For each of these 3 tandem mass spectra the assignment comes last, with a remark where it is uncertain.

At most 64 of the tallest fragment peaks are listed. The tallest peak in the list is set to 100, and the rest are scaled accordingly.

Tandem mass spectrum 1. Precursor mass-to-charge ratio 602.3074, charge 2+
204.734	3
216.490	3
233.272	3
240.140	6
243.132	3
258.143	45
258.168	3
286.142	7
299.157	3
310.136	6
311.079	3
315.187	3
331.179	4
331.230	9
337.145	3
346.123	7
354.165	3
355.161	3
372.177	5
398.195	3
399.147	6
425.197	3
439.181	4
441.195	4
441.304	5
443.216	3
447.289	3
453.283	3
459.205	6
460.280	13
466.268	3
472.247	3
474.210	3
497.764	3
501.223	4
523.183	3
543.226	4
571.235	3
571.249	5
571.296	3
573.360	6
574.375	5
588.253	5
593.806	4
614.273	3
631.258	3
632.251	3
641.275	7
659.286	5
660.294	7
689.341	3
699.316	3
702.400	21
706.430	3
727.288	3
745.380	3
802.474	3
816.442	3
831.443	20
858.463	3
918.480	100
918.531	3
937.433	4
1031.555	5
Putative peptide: (cam)-DLSEELEALK [medium, 80%]; D(cam)LSEELEALK [very low, 10%]
These differ only in where the modification sits.
Source protein: Myosin-10 (MYH10, P35580) | Observed mass: 1202.600 Da
Ion assignments (top candidate): y8 (918.480) | a2 (258.143) | y6 (702.400) | y7 (831.443) | y4 (460.280) | y3 (331.230) | internal-SEE (346.123) | b2 (286.142) | y5 (573.360) | internal-LSEE (459.205) | y9 (1031.555) | internal-EEL (372.177) | p-NH3^2 (593.806) | internal-ELEA (443.216) | b3-H2O (355.161) | b5 (631.258) | internal-EL (243.132) | internal-EEL-H2O (354.165)

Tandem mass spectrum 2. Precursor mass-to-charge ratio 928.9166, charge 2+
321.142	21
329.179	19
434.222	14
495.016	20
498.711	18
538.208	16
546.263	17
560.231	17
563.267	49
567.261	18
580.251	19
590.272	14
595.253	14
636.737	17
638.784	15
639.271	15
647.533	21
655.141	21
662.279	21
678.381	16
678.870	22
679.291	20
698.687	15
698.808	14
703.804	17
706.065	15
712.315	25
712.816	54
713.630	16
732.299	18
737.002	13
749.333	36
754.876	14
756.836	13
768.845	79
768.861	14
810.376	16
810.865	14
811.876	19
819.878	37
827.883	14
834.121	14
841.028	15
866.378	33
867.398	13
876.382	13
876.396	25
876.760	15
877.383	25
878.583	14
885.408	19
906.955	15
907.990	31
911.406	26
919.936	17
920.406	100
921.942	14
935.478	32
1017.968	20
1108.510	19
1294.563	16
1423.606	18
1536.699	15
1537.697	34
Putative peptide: HAEQERDELADEITNS [high, 99%]
Formula: C74H117N23O33 | Source protein: Myosin-10 (MYH10, P35580) | Observed mass: 1855.819 Da | Order taken from the database: H1-E5, R6-D7, E8-L9, T14-N15
Ion assignments: p-NH3^2 (920.406) | b13^2 (768.845) | y5 (563.267) | y7 (749.333) | b7 (866.378) | b12^2 (712.315) | b15^2 (876.396) | y3 (321.142) | b9 (1108.510) | b12 (1423.606) | y7-NH3 (732.299) | b12-NH3^2 (703.804) | b11 (1294.563) | b14-H2O^2 (810.376) | b11-NH3^2 (639.271) | b11-H2O^2 (638.784) | b13 (1536.699) | b5 (595.253) | b14-NH3^2 (810.865) | y4 (434.222) | b10^2 (590.272) | b15-H2O^2 (867.398)

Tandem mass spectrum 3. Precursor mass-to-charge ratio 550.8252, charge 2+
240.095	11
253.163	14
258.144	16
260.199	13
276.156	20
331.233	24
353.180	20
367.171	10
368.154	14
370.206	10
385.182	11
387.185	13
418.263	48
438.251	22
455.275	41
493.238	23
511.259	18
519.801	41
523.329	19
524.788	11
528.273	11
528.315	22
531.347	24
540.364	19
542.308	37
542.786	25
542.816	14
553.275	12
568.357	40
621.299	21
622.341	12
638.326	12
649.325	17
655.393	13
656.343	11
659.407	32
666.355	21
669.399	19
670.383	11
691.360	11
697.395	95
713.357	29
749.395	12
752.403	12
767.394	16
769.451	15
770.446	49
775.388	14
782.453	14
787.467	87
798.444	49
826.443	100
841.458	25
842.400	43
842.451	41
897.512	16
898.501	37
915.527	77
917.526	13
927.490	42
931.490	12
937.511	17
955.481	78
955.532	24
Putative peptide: (cam)-KQQQLSALK [medium, 80%]; K(cam)QQQLSALK [very low, 10%]
These differ only in where the modification sits.
Source protein: Myosin-10 (MYH10, P35580) | Observed mass: 1099.636 Da
Ion assignments (top candidate): y7 (787.467) | y8 (915.527) | y7-NH3 (770.446) | y4 (418.263) | p-NH3^2 (542.308) | y8-NH3 (898.501) | y6 (659.407) | b7 (841.458) | y3 (331.233) | y5 (531.347) | b5-NH3 (666.355) | b8-NH3 (937.511) | y8-H2O (897.512) | y7-H2O (769.451) | y2 (260.199) | b4-NH3 (553.275) | b6-H2O (752.403) | internal-QQQ (385.182) | internal-QQL (370.206)

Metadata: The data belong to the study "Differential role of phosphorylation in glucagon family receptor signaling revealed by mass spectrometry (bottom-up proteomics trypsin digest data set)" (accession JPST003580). The origin of the sample is Homo sapiens. The study asks which C-terminal tail residues of glucagon-family class B1 GPCRs (GCGR, GIPR, GLP-1R) become phosphorylated after agonist stimulation. In this bottom-up dataset, HEK293-derived cells transiently expressing FLAG-tagged GCGR or GIPR were stimulated for 10 min with 1 µM native peptide agonist or DMSO vehicle. In a further GCGR experiment, cells were treated with a biotinylated agonist or antagonist and the receptor was enriched on streptavidin. Receptors were immunoprecipitated or enriched and digested with trypsin for phosphopeptide quantification. Sample details: strain: FreeStyle 293-F; material: cells; treatment: glucagon (1-29); dose: 1 µM; time: 10 min. For digestion, trypsin was used.